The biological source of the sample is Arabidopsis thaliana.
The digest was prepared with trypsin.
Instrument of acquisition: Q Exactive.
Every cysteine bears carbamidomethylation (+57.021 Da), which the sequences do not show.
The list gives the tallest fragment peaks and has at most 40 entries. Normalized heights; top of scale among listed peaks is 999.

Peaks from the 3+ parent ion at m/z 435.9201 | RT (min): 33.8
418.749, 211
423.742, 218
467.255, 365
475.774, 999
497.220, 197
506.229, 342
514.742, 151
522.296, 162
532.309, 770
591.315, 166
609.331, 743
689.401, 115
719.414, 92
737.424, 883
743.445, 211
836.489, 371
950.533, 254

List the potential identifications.
* EIINVKSFIDK (0.99)

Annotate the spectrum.
522.296	y4
609.331	y5 +S
737.424	y6 +K
836.489	y7 +V
418.749	y7^2+
950.533	y8 +N
475.774	y8^2+
532.309	y9^2+ +I
591.315	y5-18
719.414	y6-18
467.255	y8-17^2+

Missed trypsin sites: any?
1 (after K6).